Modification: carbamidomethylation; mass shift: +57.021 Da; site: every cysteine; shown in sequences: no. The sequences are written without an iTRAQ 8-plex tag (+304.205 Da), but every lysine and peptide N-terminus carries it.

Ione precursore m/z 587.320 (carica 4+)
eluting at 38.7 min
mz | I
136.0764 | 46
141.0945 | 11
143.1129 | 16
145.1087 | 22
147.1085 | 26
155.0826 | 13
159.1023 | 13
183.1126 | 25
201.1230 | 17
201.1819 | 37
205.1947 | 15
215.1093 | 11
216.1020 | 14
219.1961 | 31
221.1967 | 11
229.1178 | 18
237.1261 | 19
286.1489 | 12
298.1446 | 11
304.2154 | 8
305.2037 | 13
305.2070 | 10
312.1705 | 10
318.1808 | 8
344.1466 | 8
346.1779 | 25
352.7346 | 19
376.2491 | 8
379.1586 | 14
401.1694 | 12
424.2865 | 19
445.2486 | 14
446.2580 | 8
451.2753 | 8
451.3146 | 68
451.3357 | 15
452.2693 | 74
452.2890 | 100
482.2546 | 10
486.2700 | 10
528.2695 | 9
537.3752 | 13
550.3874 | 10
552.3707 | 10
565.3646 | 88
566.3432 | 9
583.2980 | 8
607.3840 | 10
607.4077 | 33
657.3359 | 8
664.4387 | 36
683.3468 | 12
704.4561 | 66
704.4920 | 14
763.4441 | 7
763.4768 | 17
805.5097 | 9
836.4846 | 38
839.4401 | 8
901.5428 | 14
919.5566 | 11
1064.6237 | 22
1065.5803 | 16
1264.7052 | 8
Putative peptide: FIVGDLDVTYNTPGVK (confidence 99%)
Calculated monoisotopic mass: 2345.3092 Da
Residues whose order the peaks leave open: G4-D5, L6-T9
What each peak is: 451.3146 (y(1)), 550.3874 (y(2)), 607.4077 (y(3)), 704.4561 (y(4)), 352.7346 (y(4)++), 805.5097 (y(5)), 919.5566 (y(6)), 452.2890 (b(1)), 565.3646 (b(2)), 664.4387 (b(3)), 836.4846 (b(5)), 1264.7052 (b(9)), 901.5428 (y(6)-H2O), 451.2753 (y(6)-H2O++), 1064.6237 (y(7)-H2O), 1065.5803 (y(7)-NH3), 424.2865 (a(1)), 537.3752 (a(2)), 155.0826 (PG internal), 183.1126 (VT-H2O internal), 201.1230 (VT internal), 229.1178 (DL internal), 344.1466 (DLD internal), 379.1586 (TYN internal), 401.1694 (GDLD internal), 136.0764 (immonium Y)

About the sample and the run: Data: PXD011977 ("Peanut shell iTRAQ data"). The sample comes from Arachis hypogaea. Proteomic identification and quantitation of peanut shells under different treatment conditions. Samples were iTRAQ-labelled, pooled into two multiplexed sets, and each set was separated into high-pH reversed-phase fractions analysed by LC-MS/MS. Sample details: run type: fraction series; material: shell; extract: high-pH reversed-phase peptide fraction; itraq channels: mixed treatment conditions. The digestion used trypsin. Mass spectrometer: TripleTOF 5600.